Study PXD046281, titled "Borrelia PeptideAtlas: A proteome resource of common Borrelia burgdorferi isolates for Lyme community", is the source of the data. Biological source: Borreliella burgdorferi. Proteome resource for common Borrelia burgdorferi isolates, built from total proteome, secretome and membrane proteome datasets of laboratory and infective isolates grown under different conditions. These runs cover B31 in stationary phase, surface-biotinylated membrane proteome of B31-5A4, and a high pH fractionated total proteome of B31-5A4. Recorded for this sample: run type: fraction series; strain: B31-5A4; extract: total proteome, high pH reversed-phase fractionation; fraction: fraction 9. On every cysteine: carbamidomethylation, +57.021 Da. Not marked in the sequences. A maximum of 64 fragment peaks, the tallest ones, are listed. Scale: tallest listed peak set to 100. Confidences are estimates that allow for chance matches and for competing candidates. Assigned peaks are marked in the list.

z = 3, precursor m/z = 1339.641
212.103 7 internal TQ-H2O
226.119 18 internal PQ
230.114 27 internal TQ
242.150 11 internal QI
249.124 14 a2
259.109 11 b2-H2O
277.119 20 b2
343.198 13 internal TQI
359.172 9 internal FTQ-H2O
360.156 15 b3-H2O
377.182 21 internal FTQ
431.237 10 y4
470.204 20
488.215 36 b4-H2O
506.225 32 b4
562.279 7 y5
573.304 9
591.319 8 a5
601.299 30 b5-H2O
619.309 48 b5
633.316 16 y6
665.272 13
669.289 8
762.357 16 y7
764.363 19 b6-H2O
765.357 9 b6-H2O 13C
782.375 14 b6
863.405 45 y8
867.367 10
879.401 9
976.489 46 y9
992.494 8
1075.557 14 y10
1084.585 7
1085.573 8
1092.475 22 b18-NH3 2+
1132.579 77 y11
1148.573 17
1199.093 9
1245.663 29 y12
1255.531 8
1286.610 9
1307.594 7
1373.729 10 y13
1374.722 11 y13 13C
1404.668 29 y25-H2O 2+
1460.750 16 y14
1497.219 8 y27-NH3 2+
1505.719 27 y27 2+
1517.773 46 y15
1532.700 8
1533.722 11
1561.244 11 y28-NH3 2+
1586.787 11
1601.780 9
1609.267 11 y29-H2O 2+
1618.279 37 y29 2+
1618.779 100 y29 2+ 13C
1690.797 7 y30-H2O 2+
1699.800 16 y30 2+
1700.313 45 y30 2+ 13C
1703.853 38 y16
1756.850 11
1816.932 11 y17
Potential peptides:
  EFTQIYPQPSW[Oxidation]VEHDPTEIWGSQLGVITEAMANAR - fairly confident, 95%
Chemical formula: C180H266N46O57S; Cleavages seen: 19 of 34; Measured neutral mass: 4015.901 Da